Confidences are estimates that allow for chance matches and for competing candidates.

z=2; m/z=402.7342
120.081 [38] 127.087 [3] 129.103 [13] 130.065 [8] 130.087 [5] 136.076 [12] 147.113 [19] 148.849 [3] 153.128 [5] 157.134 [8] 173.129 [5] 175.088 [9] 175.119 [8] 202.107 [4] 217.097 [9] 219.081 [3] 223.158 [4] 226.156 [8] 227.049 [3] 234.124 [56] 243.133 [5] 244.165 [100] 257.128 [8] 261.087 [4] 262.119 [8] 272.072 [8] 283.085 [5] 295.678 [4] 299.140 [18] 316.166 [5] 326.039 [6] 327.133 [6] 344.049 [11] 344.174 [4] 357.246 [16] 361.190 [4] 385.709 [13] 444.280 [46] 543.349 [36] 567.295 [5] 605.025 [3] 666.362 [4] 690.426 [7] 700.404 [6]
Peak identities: 147.11 [y1], 244.17 [y2], 357.25 [y3], 444.28 [y4], 543.35 [y5], 690.43 [y6], 262.12 [b2], 361.19 [b3], 129.10 [y1-18], 130.09 [y1-17], 226.16 [y2-18], 234.12 [a2], 120.08 [immonium F]
Top hit: NFVSLPK - 0.99
Mods: none
Formula: C38H61N9O10
Theoretical neutral mass: 803.4541 Da
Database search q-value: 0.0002
Protein's organism: Aspergillus oryzae
Measured neutral mass: 803.454 Da
Residues whose order the peaks leave open: none

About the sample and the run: The study's record names Lathyrus oleraceus and Aspergillus oryzae RIB40. Sample conditions: material: aqueous extract of colonized pea; time: 7 days; medium: whole yellow pea (solid-state fermentation). Cleavage enzyme: trypsin. MS/MS acquired on Orbitrap Exploris 480.